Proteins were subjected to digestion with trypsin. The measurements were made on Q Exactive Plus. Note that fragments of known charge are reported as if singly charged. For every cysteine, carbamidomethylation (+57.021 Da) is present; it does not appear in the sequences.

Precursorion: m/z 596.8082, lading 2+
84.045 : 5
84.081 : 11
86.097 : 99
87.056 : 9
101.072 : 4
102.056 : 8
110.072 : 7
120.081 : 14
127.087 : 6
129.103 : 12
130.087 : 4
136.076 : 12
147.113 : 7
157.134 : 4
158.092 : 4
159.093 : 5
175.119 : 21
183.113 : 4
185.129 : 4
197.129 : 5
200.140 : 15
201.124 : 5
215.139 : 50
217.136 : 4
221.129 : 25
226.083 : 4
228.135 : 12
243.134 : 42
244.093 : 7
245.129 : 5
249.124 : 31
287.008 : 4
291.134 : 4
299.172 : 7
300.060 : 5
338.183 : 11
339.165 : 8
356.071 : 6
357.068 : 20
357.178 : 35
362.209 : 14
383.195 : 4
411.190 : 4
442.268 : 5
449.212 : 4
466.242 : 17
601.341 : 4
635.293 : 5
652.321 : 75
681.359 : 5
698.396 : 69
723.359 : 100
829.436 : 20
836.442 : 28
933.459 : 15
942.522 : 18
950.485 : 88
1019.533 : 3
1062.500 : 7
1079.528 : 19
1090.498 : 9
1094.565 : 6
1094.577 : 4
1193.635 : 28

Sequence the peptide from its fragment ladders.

Precursor m/z = 596.8082, charge = 2+, neutral mass = 1191.602 Da.

y ions, from the C-terminus, starting at water plus a proton (19.018):
y1 175.119: +156.101 = R
y2 338.183: +163.064 = Y
y3 466.242: +128.059 = Q
y4 652.321: +186.079 = W
y5 723.359: +71.038 = A
y6 836.442: +113.083 = L/I
y7 950.485: +114.043 = N
y8 1079.528: +129.043 = E
Going from the last y ion to the whole peptide (MH+): 113.08 = L/I

b-ion series, N-terminus onward, starting at 1.007 (a proton):
b2 243.134: +242.127 = a gap (could be E + L/I, or K + N, in either order)
b3 357.178: +114.044 = N

With a calculated mass of 1191.604 Da, LENLAWQYR is the matched peptide. The steps do not tell L from I, so the letters chosen there are not shown by the ladders.

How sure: 99%
Assignments: 723.359 = y5; 86.097 = imm L/I; 950.485 = y7; 652.321 = y4; 215.139 = a2; 243.134 = b2; 357.178 = b3; 836.442 = y6; 175.119 = y1; 1079.528 = y8; 466.242 = y3; 200.140 = int NL-CO; 933.459 = y7-NH3; 228.135 = int NL; 136.076 = imm Y; 338.183 = y2; 87.056 = imm N; 102.056 = imm E; 339.165 = b3-H2O; 299.172 = int NLA; 244.093 = int EN; 1062.500 = y8-NH3; 84.045 = imm E-H2O; 159.093 = imm W; 635.293 = y4-NH3; 101.072 = imm Q; 185.129 = int LA; 157.134 = int LA-CO; 226.083 = int EN-H2O; 449.212 = y3-NH3; 158.092 = y1-NH3